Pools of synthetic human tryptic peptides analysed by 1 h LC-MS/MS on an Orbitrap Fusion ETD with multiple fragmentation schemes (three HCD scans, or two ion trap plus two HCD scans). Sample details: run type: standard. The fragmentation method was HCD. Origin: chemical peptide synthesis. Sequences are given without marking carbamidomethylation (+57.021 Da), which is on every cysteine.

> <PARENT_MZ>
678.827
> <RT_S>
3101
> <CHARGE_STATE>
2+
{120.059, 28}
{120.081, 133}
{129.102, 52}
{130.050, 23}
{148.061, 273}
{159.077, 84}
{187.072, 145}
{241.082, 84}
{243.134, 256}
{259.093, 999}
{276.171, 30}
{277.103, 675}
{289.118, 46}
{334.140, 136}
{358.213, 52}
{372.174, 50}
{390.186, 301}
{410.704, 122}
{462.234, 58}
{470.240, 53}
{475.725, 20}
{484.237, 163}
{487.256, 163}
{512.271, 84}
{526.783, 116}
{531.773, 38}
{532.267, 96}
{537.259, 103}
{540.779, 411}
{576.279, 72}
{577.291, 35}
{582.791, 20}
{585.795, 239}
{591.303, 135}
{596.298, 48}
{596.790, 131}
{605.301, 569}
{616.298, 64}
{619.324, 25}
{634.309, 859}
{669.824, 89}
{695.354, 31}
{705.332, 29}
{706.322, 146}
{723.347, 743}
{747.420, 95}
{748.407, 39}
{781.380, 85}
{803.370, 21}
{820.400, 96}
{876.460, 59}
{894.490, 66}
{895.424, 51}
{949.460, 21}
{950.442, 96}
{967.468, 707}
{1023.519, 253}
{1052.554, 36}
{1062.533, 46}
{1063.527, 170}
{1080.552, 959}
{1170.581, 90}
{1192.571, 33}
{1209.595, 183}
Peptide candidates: {"DAFKNFPFLEE": 0.99}
Mods: none
Calculated mass: 1355.6398 Da
Share of listed intensity explained: 92%
Backbone bonds with an ion: 9 of 10
Neutral mass: 1355.639 Da
Residues whose order the peaks leave open: D1-A2
Peak identities: [(120.08, "immonium F"), (130.05, "y1-H2O"), (148.06, "y1"), (159.08, "a2"), (187.07, "b2"), (243.13, "LE internal"), (259.09, "y2-H2O"), (276.17, "FK internal"), (277.10, "y2"), (334.14, "b3"), (358.21, "PFL internal"), (372.17, "y3-H2O"), (390.19, "y3"), (410.70, "b7²⁺"), (462.23, "b4"), (475.73, "b8-NH3²⁺"), (484.24, "b8²⁺"), (487.26, "PFLE internal"), (531.77, "b9-H2O²⁺"), (532.27, "b9-NH3²⁺"), (537.26, "y4"), (540.78, "b9²⁺"), (576.28, "b5"), (585.80, "y9²⁺"), (596.30, "b10-H2O²⁺"), (596.79, "b10-NH3²⁺"), (605.30, "b10²⁺"), (616.30, "y5-H2O"), (634.31, "y5"), (669.82, "precursor-H2O²⁺"), (695.35, "a6"), (705.33, "b6-H2O"), (706.32, "b6-NH3"), (723.35, "b6"), (781.38, "y6"), (803.37, "b7-NH3"), (820.40, "b7"), (895.42, "y7"), (949.46, "b8-H2O"), (950.44, "b8-NH3"), (967.47, "b8"), (1023.52, "y8"), (1052.55, "a9"), (1062.53, "b9-H2O"), (1063.53, "b9-NH3"), (1080.55, "b9"), (1170.58, "y9"), (1192.57, "b10-NH3"), (1209.60, "b10")]